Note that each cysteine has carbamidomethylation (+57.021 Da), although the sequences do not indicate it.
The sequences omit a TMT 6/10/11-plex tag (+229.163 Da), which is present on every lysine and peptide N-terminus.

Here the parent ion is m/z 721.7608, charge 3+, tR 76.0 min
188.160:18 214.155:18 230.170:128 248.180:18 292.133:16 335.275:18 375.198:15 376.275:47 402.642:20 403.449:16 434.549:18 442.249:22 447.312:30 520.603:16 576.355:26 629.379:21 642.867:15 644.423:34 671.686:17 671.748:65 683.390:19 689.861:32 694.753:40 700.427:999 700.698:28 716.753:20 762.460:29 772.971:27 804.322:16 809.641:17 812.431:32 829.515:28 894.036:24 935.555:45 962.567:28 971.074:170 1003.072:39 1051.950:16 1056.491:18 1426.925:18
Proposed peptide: M[+15.9949]EIQEIQLKEAK
Estimated confidence: low
Also possible: M[+15.9949]ELQEIQLKEAK, low
The I/L forms fit the peaks equally well.
Observed mass: 2162.261 Da
Annotated peaks under the best match: 230.170 -> intact tag | 376.275 -> y_1 | 442.249 -> b_2-64 | 447.312 -> y_2 | 576.355 -> y_3 | 644.423 -> y_7^2 | 683.390 -> b_4-64 | 700.427 -> y_8-17^2 | 772.971 -> y_9^2 | 812.431 -> b_5-64 | 829.515 -> y_10^2 | 894.036 -> y_11^2

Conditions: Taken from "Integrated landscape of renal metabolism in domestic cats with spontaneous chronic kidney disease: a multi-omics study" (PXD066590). The sample was obtained from Felis catus. Sample conditions: material: kidney medulla. The protease here was trypsin. Data were collected on Orbitrap Fusion Lumos.